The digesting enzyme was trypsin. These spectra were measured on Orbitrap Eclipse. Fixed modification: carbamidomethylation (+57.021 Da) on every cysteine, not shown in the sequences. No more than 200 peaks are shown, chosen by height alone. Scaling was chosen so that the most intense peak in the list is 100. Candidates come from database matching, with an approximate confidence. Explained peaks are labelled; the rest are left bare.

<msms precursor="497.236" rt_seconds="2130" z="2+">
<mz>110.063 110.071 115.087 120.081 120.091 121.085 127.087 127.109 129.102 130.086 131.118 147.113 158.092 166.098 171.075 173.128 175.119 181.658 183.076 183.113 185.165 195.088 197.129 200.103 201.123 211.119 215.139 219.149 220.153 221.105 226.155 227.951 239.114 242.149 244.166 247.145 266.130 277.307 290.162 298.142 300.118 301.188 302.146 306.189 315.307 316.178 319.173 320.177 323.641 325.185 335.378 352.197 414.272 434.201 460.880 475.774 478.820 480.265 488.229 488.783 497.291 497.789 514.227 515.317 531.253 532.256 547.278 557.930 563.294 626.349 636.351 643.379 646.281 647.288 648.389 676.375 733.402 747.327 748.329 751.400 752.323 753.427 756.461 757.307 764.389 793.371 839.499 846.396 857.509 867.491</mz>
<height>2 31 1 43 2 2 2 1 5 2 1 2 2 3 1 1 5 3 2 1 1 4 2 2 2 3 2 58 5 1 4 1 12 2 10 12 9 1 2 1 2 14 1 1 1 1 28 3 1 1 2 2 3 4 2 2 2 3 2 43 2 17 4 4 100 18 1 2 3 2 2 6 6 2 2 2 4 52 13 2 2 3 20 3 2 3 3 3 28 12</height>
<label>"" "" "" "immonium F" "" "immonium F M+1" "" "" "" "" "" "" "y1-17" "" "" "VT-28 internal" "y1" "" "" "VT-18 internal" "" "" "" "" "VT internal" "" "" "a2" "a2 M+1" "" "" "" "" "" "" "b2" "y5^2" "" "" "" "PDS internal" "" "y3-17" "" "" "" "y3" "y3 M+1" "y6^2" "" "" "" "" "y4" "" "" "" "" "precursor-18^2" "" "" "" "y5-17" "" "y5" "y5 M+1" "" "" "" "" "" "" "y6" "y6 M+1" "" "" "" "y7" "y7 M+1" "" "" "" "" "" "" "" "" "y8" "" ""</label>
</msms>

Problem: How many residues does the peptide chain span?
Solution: 9 amino acid residues.

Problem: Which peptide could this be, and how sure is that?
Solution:
  FVTDPDSGR - 0.99
Probably mixed in: HTLQTLGPK (2+, m/z 497.79): y1 = 147.113 | b2 = 239.114 | y2 = 244.166 | y3 = 301.188 | b3 = 352.197 | y4 = 414.272 | y5 = 515.317 | y6 = 643.379 | y7 = 756.461 | y8 = 857.509